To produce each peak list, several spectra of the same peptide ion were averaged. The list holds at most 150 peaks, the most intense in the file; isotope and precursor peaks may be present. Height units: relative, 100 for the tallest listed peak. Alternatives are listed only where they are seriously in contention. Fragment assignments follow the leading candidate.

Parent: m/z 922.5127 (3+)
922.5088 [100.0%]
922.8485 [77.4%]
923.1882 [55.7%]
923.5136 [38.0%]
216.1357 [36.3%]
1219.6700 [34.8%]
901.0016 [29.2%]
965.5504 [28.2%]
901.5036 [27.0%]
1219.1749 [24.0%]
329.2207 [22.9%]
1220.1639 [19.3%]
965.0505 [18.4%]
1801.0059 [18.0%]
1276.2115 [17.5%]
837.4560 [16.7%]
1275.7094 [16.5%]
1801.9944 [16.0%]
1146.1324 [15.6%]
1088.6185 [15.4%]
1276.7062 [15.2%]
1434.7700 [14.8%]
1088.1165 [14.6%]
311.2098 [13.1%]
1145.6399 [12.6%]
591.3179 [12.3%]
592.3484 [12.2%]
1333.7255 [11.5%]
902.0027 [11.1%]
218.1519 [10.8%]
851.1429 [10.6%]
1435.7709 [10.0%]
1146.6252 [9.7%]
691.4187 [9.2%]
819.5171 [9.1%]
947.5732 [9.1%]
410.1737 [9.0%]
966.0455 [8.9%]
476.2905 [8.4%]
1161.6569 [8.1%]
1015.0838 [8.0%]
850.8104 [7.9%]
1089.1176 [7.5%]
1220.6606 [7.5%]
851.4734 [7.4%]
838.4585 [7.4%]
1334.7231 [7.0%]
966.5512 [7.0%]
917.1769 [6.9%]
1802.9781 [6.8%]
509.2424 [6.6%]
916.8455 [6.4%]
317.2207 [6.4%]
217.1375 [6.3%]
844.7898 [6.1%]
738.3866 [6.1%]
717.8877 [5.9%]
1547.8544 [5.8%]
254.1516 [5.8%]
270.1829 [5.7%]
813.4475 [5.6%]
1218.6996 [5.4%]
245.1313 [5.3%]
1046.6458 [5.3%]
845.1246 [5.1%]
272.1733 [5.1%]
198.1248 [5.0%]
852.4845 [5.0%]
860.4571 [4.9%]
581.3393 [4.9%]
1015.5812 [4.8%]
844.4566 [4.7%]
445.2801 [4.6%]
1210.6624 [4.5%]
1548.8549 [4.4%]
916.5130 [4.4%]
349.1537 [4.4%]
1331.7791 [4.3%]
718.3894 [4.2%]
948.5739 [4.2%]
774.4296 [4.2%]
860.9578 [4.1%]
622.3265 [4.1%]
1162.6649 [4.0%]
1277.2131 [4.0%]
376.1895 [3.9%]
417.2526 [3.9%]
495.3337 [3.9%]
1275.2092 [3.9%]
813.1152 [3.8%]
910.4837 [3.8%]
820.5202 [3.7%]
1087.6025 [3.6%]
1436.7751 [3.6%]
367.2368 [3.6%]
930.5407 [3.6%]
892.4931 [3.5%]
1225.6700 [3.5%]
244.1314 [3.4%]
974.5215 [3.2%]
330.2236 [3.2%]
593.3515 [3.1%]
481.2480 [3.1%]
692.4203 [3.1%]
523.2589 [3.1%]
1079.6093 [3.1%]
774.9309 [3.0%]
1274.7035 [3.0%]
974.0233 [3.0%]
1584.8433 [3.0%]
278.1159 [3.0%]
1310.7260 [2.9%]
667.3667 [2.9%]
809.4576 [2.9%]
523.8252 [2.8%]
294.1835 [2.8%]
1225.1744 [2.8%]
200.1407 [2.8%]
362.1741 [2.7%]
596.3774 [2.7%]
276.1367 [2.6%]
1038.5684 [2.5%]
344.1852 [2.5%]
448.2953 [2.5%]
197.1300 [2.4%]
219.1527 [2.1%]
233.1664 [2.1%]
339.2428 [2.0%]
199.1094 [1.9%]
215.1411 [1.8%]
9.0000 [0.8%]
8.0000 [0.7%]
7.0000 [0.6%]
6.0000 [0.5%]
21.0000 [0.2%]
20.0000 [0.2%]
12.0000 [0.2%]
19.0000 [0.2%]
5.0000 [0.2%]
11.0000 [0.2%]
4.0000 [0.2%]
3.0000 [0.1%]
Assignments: y2 +AK = 218.1519; y3 +V = 317.2207; y4 +Q = 445.2801; y5 +F = 592.3484; y6 +V = 691.4187; y7 +K = 819.5171; y8 +Q = 947.5732; y9 +V = 1046.6458; y9^2+ = 523.8252; y10^2+ +D = 581.3393; y12 +GD = 1333.7255; y12^2+ = 667.3667; y13 +T = 1434.7700; y13^2+ = 717.8877; y14 +I = 1547.8544; y14^2+ = 774.4296; y17 +PGV = 1801.0059; y17^2+ = 901.0016; y18^2+ +K = 965.0505; y20^2+ +FV = 1088.1165; y21^2+ +D = 1145.6399; y22^2+ +F = 1219.1749; y22^3+ = 813.1152; y23^2+ +I = 1275.7094; y23^3+ = 850.8104; b2 +SK = 216.1357; b3 +I = 329.2207; b4 +F = 476.2905; b5 +D = 591.3179; b6 +F = 738.3866; b7 +V = 837.4560; b8 +K = 965.5504; b11 +PGV = 1218.6996; b12 +I = 1331.7791; b16^2+ = 860.4571; b18^2+ +VQ = 974.0233; b20^2+ +KV = 1087.6025; b22^2+ +FQ = 1225.1744; b23^2+ +V = 1274.7035; y2-H2O = 200.1407; y8-NH3 = 930.5407; y17-NH3^2+ = 892.4931; y20-NH3^2+ = 1079.6093; y22-NH3^2+ = 1210.6624; b2-H2O = 198.1248; b2-NH3 = 199.1094; b3-H2O = 311.2098; a4 = 448.2953; a7 = 809.4576; precursor-H2O^3+ = 916.5130; precursor^3+ = 922.5088; int. IT-H2O = 197.1300; int. IT = 215.1411; int. PGV = 254.1516; int. GVI = 270.1829; int. FQ = 276.1367; int. DFV = 362.1741; int. PGVI = 367.2368; int. IFD = 376.1895; int. FDF = 410.1737; int. FDFV = 509.2424; int. IFDF = 523.2589; b2 isotope = 217.1375; y2 isotope = 219.1527; b3 isotope = 330.2236; y5 isotope = 593.3515; y6 isotope = 692.4203; y13^2+ isotope = 718.3894; y14^2+ isotope = 774.9309; y22^3+ isotope = 813.4475; y7 isotope = 820.5202; b7 isotope = 838.4585; y23^3+ isotope = 851.1429; y23^3+ 2nd isotope = 851.4734; b16^2+ isotope = 860.9578; y17^2+ isotope = 901.5036; y17^2+ 2nd isotope = 902.0027; precursor-H2O^3+ isotope = 916.8455; precursor-H2O^3+ 2nd isotope = 917.1769; precursor^3+ isotope = 922.8485; precursor^3+ 2nd isotope = 923.1882; precursor^3+ 3rd isotope = 923.5136; y8 isotope = 948.5739; b8 isotope = 966.5512; b18^2+ isotope = 974.5215; y20^2+ isotope = 1088.6185; y20^2+ 2nd isotope = 1089.1176; y21^2+ isotope = 1146.1324; y21^2+ 2nd isotope = 1146.6252; y22^2+ isotope = 1219.6700; y22^2+ 2nd isotope = 1220.1639; y22^2+ 3rd isotope = 1220.6606; b22^2+ isotope = 1225.6700; b23^2+ isotope = 1275.2092; y23^2+ isotope = 1276.2115; y23^2+ 2nd isotope = 1276.7062; y23^2+ 3rd isotope = 1277.2131; y12 isotope = 1334.7231; y13 isotope = 1435.7709; y13 2nd isotope = 1436.7751; y14 isotope = 1548.8549; y17 isotope = 1801.9944; y17 2nd isotope = 1802.9781
Best candidate: SKIFDFVKPGVITGDDVQKVFQVAK
Estimated probability: 0.99
Alternative assignments: none found
Matched intensity: 90%; Taxon: Escherichia coli

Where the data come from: Sample: Escherichia coli. The technique used to fragment the peptides was HCD.